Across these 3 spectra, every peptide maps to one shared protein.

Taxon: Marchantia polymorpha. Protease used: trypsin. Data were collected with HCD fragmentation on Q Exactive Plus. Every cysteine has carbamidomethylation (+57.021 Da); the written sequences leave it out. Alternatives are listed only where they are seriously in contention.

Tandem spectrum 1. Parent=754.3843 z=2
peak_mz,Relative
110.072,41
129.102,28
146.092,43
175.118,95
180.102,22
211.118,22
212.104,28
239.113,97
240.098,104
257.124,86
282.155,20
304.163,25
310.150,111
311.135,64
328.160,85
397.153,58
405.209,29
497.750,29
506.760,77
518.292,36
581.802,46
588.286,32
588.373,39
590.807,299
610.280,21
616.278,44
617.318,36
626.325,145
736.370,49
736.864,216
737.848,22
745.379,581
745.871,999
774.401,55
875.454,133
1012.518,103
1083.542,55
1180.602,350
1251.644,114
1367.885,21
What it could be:
- QQAPAHTQQLTER (99%)
Matched peaks:
110.072	immonium H
175.118	y1
239.113	b2-H2O
240.098	b2-NH3
257.124	b2
304.163	y2
310.150	b3-H2O
311.135	b3-NH3
328.160	b3
405.209	y3
497.750	y8-H2O 2+
506.760	y8 2+
518.292	y4
581.802	y10-H2O 2+
590.807	y10 2+
616.278	b6-NH3
617.318	y11-H2O 2+
626.325	y11 2+
745.379	p-H2O 2+
745.871	p-NH3 2+
774.401	y6
875.454	y7
1012.518	y8
1083.542	y9
1180.602	y10
1251.644	y11

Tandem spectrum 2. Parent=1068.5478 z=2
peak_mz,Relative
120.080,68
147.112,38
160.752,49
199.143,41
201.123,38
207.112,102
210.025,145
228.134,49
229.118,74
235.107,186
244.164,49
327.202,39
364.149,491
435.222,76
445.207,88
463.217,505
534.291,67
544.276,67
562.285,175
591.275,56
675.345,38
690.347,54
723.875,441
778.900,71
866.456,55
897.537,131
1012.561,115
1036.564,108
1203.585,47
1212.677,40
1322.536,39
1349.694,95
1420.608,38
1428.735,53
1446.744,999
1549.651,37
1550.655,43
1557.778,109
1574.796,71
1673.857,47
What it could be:
- SFEVVQPPTDGISSLTFSPK (99%)
Matched peaks:
120.080	immonium F
147.112	y1
199.143	int VV
201.123	int IS
207.112	a2
228.134	int VQ
229.118	int EV
235.107	b2
244.164	y2
327.202	int VVQ
364.149	b3
435.222	a4
445.207	b4-H2O
463.217	b4
534.291	a5
544.276	b5-H2O
562.285	b5
675.345	y13 2+
690.347	b6
723.875	y14 2+
778.900	y15-H2O 2+
866.456	y8
1036.564	y10
1349.694	y13
1428.735	y14-H2O
1446.744	y14
1557.778	b15
1574.796	y15
1673.857	y16

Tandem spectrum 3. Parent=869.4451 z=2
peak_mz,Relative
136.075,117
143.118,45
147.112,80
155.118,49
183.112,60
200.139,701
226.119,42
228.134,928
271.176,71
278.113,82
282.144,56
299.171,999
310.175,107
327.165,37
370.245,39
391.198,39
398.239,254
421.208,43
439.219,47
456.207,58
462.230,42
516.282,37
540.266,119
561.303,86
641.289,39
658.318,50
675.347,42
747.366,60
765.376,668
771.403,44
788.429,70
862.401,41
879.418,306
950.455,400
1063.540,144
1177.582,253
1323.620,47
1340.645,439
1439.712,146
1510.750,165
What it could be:
- NIAVYNLANPQTEYK (99%)
Matched peaks:
136.075	immonium Y
147.112	y1
200.139	a2
226.119	int PQ
228.134	b2
271.176	a3
278.113	int YN
282.144	b3-NH3
299.171	b3
310.175	y2
327.165	int PQT
370.245	a4
391.198	int YNL
398.239	b4
421.208	y3-H2O
439.219	y3
456.207	int PQTE
540.266	y4
561.303	b5
658.318	b6-NH3
675.347	b6
747.366	y6-H2O
765.376	y6
771.403	b7-NH3
788.429	b7
862.401	y7-NH3
879.418	y7
950.455	y8
1063.540	y9
1177.582	y10
1323.620	y11-NH3
1340.645	y11
1439.712	y12
1510.750	y13

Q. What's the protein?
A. Uncharacterized protein (AXG93_374s1170, A0A176WHS5).

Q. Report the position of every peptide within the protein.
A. SFEVVQPPTDGISSLTFSPK (18-37), QQAPAHTQQLTER (143-155), NIAVYNLANPQTEYK (174-188).

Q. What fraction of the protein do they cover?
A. covered=48; length=347 residues; coverage=14%